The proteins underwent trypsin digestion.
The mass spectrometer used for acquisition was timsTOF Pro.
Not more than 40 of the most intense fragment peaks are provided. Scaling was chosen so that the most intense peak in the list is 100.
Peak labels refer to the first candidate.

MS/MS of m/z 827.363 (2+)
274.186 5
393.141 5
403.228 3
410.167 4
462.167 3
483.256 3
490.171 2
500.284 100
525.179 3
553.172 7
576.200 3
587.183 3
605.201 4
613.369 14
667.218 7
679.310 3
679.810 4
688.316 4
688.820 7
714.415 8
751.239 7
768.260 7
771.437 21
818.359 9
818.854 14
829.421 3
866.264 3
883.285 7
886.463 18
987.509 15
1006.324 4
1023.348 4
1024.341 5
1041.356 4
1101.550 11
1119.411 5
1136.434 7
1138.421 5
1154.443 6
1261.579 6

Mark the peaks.
ion	m/z
y4	500.284
y7	771.437
y8	886.463
y9	987.509
y5	613.369
precursor-NH3++	818.854
y10	1101.550
precursor-H2O++	818.359
y6	714.415
b4	553.172
b6	768.260
b10-H2O	1136.434
b5	667.218
b7	883.285
b6-NH3	751.239
y12++ isotope	688.820
y11	1261.579
b10	1154.443
b9-NH3	1024.341
b3	393.141
y2	274.186
y12++	688.316
b9	1041.356
b9-H2O	1023.348
y12-NH3++	679.810
y3	403.228
b7-NH3	866.264
y12-H2O++	679.310
a4	525.179
y4-NH3	483.256
int NC[Carbamidomethyl]NT	490.171

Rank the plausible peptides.
YDNC[Carbamidomethyl]NTDGTIPEVR, probability 99%